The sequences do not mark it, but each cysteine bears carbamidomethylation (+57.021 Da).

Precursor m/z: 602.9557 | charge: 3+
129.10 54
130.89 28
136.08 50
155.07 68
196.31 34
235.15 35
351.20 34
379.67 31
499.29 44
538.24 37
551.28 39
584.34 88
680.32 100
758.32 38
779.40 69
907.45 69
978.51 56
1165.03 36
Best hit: AEDKANEAAGAVEEAFGK
How sure: 90%
Modifications: none
Calculated mass: 1805.8432 Da
Explained intensity: 54%
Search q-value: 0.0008
Residues the ladder does not order: A1-E7, G10-A11, E14-A15, F16-K18
Ions assigned:
351.20	y3
551.28	y5
680.32	y6
779.40	y7
907.45	y9
978.51	y10
758.32	b7
379.67	b7(2+)
129.10	y1-18

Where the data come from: The proteins underwent trypsin digestion. Tandem mass spectra were obtained on LTQ Orbitrap Elite by means of HCD fragmentation.